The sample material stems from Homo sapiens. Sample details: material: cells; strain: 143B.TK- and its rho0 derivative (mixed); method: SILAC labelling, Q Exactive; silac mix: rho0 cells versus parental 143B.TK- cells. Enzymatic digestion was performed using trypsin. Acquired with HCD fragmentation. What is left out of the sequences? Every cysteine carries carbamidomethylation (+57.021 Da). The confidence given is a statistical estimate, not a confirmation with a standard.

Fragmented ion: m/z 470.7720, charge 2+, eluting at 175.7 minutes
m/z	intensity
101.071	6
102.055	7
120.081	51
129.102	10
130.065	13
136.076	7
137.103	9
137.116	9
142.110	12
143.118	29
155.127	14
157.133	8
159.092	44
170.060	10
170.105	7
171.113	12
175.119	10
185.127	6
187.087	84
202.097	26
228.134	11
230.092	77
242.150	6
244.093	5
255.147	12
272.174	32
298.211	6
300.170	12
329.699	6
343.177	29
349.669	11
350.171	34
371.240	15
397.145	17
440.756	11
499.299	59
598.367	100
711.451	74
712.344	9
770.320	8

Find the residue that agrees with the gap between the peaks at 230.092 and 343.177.
For a gap of 113.085, the match is leucine or isoleucine (L/I), with residue mass 113.084.

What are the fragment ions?
101.071 is imm Q | 159.092 is imm W | 175.119 is y1+ | 202.097 is a1+ | 228.134 is internal VQ | 230.092 is b1+ | 255.147 is y2-NH3+ | 272.174 is y2+ | 343.177 is b2+ | 371.240 is y3+ | 499.299 is y4+ | 598.367 is y5+ | 711.451 is y6+

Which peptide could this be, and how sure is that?
[+43.0058]-WLVQVPR, 0.99

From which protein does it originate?
AMP deaminase 2 (AMPD2, Q01433), residues 516 to 522.

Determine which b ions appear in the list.
b1 and b2.

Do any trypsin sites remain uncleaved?
No missed sites.

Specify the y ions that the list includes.
y1, y2, y3, y4, y5 and y6.